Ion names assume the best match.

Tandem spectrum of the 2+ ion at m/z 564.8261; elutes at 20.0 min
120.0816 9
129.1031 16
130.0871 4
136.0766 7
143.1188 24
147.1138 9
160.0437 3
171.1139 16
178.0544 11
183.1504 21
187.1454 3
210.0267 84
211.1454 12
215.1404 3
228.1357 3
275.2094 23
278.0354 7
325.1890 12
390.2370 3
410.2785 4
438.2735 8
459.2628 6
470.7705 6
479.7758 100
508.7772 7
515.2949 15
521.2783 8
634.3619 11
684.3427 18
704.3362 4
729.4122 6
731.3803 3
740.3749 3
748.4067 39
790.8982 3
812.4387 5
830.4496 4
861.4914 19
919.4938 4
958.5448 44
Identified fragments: y1+ 147.11, y2+ 275.21, y3+ 390.24, y4+ 521.28, y5+ 634.36, y6+ 748.41, y7+ 861.49, y8+ 958.54, y8++ 479.78, y9++ 515.29, b2+ 171.11, y1-H2O+ 129.10, y1-NH3+ 130.09, y6-NH3+ 731.38, y8-H2O++ 470.77, a2+ 143.12, int. PL-CO 183.15, int. PL 211.15, int. LN 228.14, int. PLN 325.19, int. PLNI 438.27, int. PLNIMD 684.34
Sequence: VAPLNIMDKK [99%]
Modified residues: none | Molecular formula: C50H89N13O14S | Theoretical neutral mass: 1127.6373 Da | Mass error: +0.3 ppm | Intensity explained: 71% | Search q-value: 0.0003

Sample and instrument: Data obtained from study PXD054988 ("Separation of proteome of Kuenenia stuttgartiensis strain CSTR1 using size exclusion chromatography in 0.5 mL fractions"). Species of origin: Candidatus Kuenenia stuttgartensis. Peptides were produced with trypsin as the protease. Spectra from Orbitrap Fusion, fragmentation method HCD.